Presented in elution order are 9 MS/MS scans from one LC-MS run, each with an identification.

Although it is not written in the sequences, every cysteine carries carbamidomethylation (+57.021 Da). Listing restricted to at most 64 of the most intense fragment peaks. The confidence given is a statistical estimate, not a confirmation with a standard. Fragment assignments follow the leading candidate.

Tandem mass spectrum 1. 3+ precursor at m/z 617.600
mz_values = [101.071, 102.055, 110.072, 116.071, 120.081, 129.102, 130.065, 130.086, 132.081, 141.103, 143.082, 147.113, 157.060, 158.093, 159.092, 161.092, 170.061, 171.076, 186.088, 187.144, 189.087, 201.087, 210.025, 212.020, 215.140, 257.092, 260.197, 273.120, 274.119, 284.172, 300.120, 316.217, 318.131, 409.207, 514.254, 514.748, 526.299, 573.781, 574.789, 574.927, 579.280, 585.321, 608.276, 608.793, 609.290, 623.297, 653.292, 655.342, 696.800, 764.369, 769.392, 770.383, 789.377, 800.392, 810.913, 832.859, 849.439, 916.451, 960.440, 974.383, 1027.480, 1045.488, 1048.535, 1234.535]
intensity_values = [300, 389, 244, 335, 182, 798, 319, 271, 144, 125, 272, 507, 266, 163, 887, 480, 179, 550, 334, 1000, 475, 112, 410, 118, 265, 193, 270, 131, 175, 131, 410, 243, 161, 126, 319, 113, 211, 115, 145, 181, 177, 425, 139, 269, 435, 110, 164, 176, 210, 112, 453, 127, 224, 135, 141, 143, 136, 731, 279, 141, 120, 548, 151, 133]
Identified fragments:
101.07,Imm-Q
102.06,Imm-E
110.07,Imm-H
120.08,Imm-F
129.10,y1-H2O
130.09,y1-NH3
147.11,y1
159.09,Imm-W
186.09,internal AGG
273.12,internal SGQ
274.12,b2
284.17,y2
514.25,y4
653.29,y12^2+
696.80,y13^2+
789.38,y6
832.86,y16^2+
960.44,y8
1234.54,y11
Assignment: WSGQSAGGCGNFQETHK, probability 99%
Order not fixed by the main ion series: G3-Q4, G7-C9, G10-N11, F12-Q13, E14-T15

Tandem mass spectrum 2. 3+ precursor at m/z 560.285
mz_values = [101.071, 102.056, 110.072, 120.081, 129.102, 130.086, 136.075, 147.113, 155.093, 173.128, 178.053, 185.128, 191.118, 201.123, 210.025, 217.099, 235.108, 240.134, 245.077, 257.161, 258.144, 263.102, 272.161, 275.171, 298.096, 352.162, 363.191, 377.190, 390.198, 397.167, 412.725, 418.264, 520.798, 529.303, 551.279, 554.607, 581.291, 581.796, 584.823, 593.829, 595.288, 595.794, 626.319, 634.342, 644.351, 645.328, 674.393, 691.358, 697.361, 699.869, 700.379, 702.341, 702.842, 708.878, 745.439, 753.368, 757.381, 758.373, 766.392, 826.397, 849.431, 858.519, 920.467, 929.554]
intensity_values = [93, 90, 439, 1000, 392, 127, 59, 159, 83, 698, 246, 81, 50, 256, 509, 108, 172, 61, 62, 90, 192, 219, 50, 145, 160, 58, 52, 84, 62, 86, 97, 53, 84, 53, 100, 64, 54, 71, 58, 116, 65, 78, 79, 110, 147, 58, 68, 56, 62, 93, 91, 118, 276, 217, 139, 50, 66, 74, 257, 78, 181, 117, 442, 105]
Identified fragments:
101.07,Imm-Q
102.06,Imm-E
120.08,Imm-F
129.10,y1-H2O
130.09,y1-NH3
147.11,y1
235.11,a2
263.10,b2
272.16,y4-NH3^2+
520.80,y9-NH3^2+
529.30,y9^2+
554.61,parent-NH3^3+
584.82,y10-H2O^2+
593.83,y10^2+
644.35,y11^2+
674.39,y5
699.87,y12-H2O^2+
708.88,y12^2+
745.44,y6
757.38,y13-H2O^2+
766.39,y13^2+
858.52,y7
929.55,y8
Assignment: FDETEQALANERKK, probability 99%
Order not fixed by the main ion series: N10-K13

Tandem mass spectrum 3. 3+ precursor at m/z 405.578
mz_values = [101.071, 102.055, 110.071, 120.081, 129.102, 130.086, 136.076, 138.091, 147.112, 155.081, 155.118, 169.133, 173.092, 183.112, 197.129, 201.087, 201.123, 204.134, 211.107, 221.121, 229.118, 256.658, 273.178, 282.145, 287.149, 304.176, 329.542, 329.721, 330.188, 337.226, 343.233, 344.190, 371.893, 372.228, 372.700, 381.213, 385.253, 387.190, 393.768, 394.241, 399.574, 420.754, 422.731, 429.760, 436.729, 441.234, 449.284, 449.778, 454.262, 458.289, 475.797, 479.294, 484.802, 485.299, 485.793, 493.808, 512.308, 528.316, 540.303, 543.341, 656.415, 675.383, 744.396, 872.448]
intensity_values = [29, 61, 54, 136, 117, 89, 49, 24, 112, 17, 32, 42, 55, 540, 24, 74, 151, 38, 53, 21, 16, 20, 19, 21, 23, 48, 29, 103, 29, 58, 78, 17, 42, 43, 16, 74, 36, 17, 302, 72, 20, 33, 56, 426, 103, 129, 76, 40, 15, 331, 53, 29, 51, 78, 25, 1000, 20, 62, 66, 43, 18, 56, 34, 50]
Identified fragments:
102.06,a1
129.10,y1-H2O
130.09,y1-NH3
147.11,y1
173.09,internal AE-CO
201.09,internal AE
201.12,a2
211.11,b2-H2O
229.12,b2
282.15,b3-H2O
329.54,y8^3+
337.23,y5^2+
385.25,y6-NH3^2+
393.77,y6^2+
399.57,parent-H2O^3+
449.28,y7-H2O^2+
449.78,y7-NH3^2+
458.29,y7^2+
484.80,y8-H2O^2+
485.30,y8-NH3^2+
493.81,y8^2+
543.34,y9^2+
656.42,y5-NH3
Assignment: EVAELTRLRK, probability 99%
Order not fixed by the main ion series: T6-R9
Further peaks fit a co-eluting peptide: FRHVFGQPVK, charge 3, m/z 405.56; its peaks: b2 304.18, y3 343.23, b3 441.23, y5 528.32, b4 540.30, y6 675.38, b6 744.40, b7 872.45

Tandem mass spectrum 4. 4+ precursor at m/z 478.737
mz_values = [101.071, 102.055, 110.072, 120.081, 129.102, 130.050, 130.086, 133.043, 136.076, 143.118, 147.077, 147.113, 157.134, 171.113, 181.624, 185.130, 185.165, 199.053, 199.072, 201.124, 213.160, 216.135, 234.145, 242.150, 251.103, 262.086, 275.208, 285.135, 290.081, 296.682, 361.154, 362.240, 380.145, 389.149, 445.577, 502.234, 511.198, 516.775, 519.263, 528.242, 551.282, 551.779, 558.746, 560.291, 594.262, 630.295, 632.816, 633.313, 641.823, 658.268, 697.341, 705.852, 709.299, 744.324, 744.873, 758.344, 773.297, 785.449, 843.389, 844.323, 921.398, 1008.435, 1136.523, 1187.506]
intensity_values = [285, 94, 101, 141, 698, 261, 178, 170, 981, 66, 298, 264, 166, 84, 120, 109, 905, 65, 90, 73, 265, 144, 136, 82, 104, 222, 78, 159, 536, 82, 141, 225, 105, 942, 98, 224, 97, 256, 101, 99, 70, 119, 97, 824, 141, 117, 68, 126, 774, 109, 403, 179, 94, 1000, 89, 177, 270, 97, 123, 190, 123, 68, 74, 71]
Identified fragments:
101.07,Imm-Q
102.06,Imm-E
129.10,y1-H2O
130.09,y1-NH3
133.04,a1
136.08,Imm-Y
147.11,y1
181.62,y3^2+
185.17,internal VL-CO
213.16,internal VL
216.14,internal SK
242.15,internal LQ
251.10,internal YS
262.09,a2
275.21,y2
290.08,b2
361.15,a3
362.24,y3
389.15,b3
502.23,b4
516.78,y9^2+
551.28,y10-H2O^2+
551.78,y10-NH3^2+
560.29,y10^2+
630.30,b5
632.82,y11-H2O^2+
633.31,y11-NH3^2+
641.82,y11^2+
697.34,y12-NH3^2+
705.85,y12^2+
Assignment: CEVLQYSAREAQDSKK, probability 99%
Order not fixed by the main ion series: C1-E2, A8-D13

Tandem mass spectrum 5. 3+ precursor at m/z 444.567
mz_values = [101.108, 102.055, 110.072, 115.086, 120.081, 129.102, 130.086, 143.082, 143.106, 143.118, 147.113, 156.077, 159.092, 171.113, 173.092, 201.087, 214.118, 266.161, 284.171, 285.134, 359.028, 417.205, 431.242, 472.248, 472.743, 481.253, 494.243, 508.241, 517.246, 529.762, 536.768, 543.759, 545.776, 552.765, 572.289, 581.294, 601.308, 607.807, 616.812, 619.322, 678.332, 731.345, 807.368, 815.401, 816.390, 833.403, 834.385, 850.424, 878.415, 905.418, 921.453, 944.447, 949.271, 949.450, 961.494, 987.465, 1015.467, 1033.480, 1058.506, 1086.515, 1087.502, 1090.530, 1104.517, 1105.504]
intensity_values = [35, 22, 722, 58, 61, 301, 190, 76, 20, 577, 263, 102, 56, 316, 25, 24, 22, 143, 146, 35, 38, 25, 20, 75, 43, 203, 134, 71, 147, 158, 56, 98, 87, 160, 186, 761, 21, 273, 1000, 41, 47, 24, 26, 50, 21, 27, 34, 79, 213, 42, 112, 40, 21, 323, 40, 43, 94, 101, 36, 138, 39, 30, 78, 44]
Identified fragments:
101.11,Imm-K
102.06,Imm-E
110.07,Imm-H
115.09,internal AA-CO
120.08,Imm-F
129.10,y1-H2O
130.09,y1-NH3
143.08,internal AA
143.12,a2
147.11,y1
159.09,Imm-W
171.11,b2
173.09,internal AE-CO
201.09,internal AE
266.16,y2-H2O
284.17,y2
285.13,internal FH
431.24,y3
472.25,y7-H2O^2+
472.74,y7-NH3^2+
481.25,y7^2+
536.77,y8-H2O^2+
545.78,y8^2+
572.29,y9-H2O^2+
581.29,y9^2+
601.31,y5-H2O
607.81,y10-H2O^2+
616.81,y10^2+
619.32,y5
961.49,y7
1090.53,y8
Assignment: VAAEWRSTFHK, probability 99%
Order not fixed by the main ion series: W5-R6, S7-T8

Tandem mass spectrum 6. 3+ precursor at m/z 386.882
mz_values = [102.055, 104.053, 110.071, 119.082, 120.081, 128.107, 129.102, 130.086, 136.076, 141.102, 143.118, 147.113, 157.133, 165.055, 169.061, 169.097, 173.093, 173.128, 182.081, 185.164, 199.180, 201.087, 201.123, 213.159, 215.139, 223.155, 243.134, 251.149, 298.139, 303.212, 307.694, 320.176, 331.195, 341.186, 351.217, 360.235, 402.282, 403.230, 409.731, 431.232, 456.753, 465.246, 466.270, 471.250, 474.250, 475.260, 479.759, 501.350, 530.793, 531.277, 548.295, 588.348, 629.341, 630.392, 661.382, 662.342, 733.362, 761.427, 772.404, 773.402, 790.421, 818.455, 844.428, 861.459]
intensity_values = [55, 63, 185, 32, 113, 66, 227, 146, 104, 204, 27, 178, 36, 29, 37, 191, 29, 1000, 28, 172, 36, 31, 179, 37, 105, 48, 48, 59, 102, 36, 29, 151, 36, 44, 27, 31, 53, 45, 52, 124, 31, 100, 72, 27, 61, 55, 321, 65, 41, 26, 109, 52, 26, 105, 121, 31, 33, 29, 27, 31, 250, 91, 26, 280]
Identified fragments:
102.06,Imm-E
104.05,Imm-M
129.10,y1-H2O
130.09,y1-NH3
141.10,internal PA-CO
147.11,y1
169.10,internal PA
173.09,internal AE-CO
173.13,a2
201.09,internal AE
201.12,b2
215.14,internal EI-CO
243.13,internal EI
298.14,internal PAE
320.18,y8^3+
331.20,y5^2+
431.23,y7^2+
471.25,y8-NH3^2+
479.76,y8^2+
548.30,y4
661.38,y5
772.40,y6-H2O
773.40,y6-NH3
790.42,y6
844.43,y7-NH3
861.46,y7
Assignment: SLPAEINRMK, probability 99%
Order not fixed by the main ion series: S1-L2, N7-M9

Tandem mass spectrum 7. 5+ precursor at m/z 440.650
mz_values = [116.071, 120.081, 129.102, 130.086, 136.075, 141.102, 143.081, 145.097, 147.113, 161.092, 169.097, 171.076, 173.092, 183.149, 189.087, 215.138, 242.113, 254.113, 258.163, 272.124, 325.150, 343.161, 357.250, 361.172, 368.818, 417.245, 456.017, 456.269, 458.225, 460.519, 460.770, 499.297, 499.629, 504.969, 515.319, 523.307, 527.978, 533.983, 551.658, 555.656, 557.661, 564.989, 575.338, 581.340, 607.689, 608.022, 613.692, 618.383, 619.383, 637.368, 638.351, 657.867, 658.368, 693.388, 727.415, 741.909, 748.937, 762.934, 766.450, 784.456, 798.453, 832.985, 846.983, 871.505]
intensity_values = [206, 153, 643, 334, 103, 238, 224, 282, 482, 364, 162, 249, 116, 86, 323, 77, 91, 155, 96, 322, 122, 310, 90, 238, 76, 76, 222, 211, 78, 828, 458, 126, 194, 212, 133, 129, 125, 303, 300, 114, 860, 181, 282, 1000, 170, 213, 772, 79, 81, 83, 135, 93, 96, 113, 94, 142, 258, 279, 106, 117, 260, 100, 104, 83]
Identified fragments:
129.10,y1-H2O
130.09,y1-NH3
136.08,Imm-Y
141.10,internal AP-CO
143.08,internal AA
145.10,internal TA-CO
147.11,y1
161.09,a2
169.10,internal AP
171.08,b2-H2O
173.09,internal TA
189.09,b2
272.12,b3-H2O
343.16,b4-H2O
357.25,y3
361.17,b4
458.23,b5
504.97,y12^3+
533.98,y13^3+
557.66,y14^3+
581.34,y15^3+
613.69,y16^3+
637.37,y17^3+
871.51,y15^2+
Assignment: TSTAPAASPNVRRLEYKPIK, probability 90%
Order not fixed by the main ion series: T1-S2, P9-K17, P18-I19

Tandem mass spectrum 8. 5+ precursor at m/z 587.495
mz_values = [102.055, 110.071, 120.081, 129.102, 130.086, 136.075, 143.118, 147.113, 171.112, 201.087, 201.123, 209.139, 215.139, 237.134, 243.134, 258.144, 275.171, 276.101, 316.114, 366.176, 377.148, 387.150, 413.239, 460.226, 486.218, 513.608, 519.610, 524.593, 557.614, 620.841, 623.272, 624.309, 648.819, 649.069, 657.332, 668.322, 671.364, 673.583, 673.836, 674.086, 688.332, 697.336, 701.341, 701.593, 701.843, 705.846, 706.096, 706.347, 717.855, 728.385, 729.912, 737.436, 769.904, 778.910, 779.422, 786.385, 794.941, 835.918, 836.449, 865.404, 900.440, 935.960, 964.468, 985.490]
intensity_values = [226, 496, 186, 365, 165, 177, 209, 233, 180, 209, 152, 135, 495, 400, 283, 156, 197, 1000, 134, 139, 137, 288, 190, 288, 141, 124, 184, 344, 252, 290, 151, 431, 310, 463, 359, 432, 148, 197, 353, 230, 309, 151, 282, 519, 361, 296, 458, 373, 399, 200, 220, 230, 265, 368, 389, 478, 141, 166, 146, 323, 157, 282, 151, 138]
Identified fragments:
102.06,Imm-E
110.07,Imm-H
129.10,y1-H2O
130.09,y1-NH3
147.11,y1
215.14,a2
243.13,b2
258.14,y2-NH3
275.17,y2
366.18,internal EVH
387.15,internal QEE
460.23,y7^2+
486.22,internal QEEV
524.59,y13^3+
557.61,y14^3+
624.31,y16^3+
657.33,y17^3+
668.32,y11^2+
717.86,y12^2+
786.39,y13^2+
835.92,y14^2+
865.40,b7
900.44,y15^2+
935.96,y16^2+
964.47,b8
985.49,y17^2+
Assignment: IEVHQEEVVAEVHVSTVEERTEEQK, probability 99%
Order not fixed by the main ion series: I1-E2, V3-E7, S15-E18, E19-E23

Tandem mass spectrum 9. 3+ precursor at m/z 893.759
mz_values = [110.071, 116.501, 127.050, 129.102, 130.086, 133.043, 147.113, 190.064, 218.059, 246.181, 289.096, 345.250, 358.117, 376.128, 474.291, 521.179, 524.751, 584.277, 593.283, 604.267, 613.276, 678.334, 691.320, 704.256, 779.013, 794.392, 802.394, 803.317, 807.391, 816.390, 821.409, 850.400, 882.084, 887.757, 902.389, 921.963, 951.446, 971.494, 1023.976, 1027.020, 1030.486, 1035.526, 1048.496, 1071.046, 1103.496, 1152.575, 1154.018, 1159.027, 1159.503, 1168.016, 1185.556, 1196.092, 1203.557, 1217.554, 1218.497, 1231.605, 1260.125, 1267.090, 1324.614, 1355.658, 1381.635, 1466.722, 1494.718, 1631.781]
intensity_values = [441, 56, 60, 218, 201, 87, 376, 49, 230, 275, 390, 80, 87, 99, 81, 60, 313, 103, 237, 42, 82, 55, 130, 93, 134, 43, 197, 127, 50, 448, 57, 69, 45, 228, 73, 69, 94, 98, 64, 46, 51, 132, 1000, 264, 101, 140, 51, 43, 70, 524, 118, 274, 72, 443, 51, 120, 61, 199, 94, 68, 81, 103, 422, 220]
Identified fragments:
110.07,Imm-H
129.10,y1-H2O
130.09,y1-NH3
133.04,a1
147.11,y1
190.06,a2
218.06,b2
246.18,y2
289.10,b3
345.25,y3
358.12,b4-H2O
376.13,b4
474.29,y4
521.18,b5-H2O
524.75,y9^2+
584.28,y10-H2O^2+
593.28,y10^2+
604.27,b11-H2O^2+
613.28,b11^2+
678.33,y12^2+
691.32,b13^2+
704.26,internal PTCSEE
807.39,b15-H2O^2+
816.39,b15^2+
821.41,y22^3+
850.40,y7
887.76,parent-H2O^3+
921.96,y16^2+
951.45,y8
971.49,y17^2+
1027.02,y18-NH3^2+
1030.49,y9-H2O
1035.53,y18^2+
1048.50,y9
1071.05,y19^2+
1103.50,b20^2+
1152.58,y20^2+
1159.50,b21-NH3^2+
1168.02,b21^2+
1185.56,y10
1196.09,y21^2+
1217.55,b22^2+
1231.61,y22^2+
1260.13,y23^2+
1267.09,b23^2+
1324.61,b12
1355.66,y12
1381.64,b13
1466.72,a14
1494.72,b14
1631.78,b15
Assignment: CGASYAQVMRTVGIHPTCSEEVVK, probability 99%
Order not fixed by the main ion series: M9-T11, C18-E20

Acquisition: Biological source: Homo sapiens. Sample details: material: brain; extract: sarkosyl-insoluble fraction; method: label-free LC-MS/MS, Q Exactive Plus. Protein digestion was performed with trypsin. Fragmentation | HCD.